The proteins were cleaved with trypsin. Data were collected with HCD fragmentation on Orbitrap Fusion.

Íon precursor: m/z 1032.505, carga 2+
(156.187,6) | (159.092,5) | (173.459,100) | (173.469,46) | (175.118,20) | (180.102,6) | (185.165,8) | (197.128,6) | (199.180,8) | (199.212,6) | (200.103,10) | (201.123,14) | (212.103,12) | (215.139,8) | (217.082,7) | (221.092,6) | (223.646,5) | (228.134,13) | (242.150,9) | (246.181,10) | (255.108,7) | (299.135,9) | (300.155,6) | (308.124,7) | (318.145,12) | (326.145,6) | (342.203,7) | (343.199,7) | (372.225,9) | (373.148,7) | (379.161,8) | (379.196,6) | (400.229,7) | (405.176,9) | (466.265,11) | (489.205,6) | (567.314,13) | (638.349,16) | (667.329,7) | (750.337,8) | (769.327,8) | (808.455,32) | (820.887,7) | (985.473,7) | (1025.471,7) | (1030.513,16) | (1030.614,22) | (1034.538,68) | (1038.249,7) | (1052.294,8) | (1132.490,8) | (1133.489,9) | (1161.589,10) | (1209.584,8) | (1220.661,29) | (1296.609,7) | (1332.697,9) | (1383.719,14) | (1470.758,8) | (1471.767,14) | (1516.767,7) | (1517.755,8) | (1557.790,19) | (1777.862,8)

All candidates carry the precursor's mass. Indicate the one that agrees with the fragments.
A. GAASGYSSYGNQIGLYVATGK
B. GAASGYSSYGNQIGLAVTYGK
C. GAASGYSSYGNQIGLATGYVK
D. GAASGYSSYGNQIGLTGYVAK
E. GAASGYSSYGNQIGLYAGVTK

C, GAASGYSSYGNQIGLATGYVK.

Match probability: 99%
Matched peaks:
200.103,b3
242.150,internal GLA
246.181,y2
308.124,internal SGY
326.145,b5-H2O
343.199,internal GLAT
379.161,internal ASGY
466.265,y4
489.205,b6-H2O
567.314,y5
638.349,y6
808.455,y8
1220.661,y12
1383.719,y13
1470.758,y14
1471.767,y14 13C
1557.790,y15
1777.862,y17